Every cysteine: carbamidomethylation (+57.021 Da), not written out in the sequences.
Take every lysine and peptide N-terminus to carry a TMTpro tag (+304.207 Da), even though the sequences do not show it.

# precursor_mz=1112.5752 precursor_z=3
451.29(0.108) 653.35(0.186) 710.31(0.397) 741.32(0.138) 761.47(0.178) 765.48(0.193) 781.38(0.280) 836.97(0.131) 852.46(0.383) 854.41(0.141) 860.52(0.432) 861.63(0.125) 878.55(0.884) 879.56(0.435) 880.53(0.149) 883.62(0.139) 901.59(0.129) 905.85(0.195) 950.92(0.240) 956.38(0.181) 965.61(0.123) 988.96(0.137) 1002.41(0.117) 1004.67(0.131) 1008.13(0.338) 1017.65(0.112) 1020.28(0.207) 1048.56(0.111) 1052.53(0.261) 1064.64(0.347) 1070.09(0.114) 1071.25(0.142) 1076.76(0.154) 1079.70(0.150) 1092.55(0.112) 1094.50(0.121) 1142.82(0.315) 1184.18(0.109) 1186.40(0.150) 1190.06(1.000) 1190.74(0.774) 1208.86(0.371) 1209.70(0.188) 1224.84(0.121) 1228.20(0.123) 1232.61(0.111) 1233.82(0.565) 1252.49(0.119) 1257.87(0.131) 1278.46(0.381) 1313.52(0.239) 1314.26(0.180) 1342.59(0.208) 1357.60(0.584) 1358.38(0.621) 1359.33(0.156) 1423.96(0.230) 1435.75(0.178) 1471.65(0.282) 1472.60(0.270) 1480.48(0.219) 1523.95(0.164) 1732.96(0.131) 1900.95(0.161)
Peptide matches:
1) GQSALVGSSYM(+15.99)SALEVGGLVGSIAAGYLSDR [strong, 90%]
PTMs: oxidation on M11 | Elemental formula: C138[13C]7H236N36[15N]2O49S | Calculated monoisotopic mass: 3334.7040 Da | Precursor error: -0.1 ppm | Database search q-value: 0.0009 | Protein match: Glucose-6-phosphate exchanger SLC37A4 (SLC37A4, O43826) | Observed mass: 3334.704 Da | Residues whose order the peaks leave open: G1-L5, G7-S8, S9-L14, V20-G21, Y27-L28, D30-R31
Fragment matches: {"653.35": "y5", "710.31": "y6", "781.38": "y7", "852.46": "y8", "965.61": "y9", "1052.53": "y10", "1435.75": "y15", "761.47": "b5", "860.52": "b6", "1004.67": "b8", "836.97": "b14^2+", "901.59": "b15^2+", "1900.95": "b16", "950.92": "b16^2+", "1008.13": "b18^2+", "1064.64": "b19^2+", "1142.82": "b21^2+", "1186.40": "b22^2+", "1278.46": "b24^2+", "1342.59": "b26^2+", "1480.48": "b28^2+", "1523.95": "b29^2+", "1092.55": "y11-NH3", "1233.82": "b23-H2O^2+", "1423.96": "y29^2+ or b27^2+", "861.63": "b6 isotope"}

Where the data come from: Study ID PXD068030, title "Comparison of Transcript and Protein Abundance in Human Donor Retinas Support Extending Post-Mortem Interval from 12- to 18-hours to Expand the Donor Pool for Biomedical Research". Biological source: Homo sapiens. Conditions of this sample: material: retina (macular punch inferior to fovea); mixed in multiplex: post-mortem interval 12 h and 18 h, 7 donors; fraction: high pH fraction 33% acetonitrile. Cleavage enzyme: trypsin. Peptides were fragmented with CID and the spectra were recorded on Orbitrap Eclipse. The fragment scans are low resolution (about ±0.5 m/z).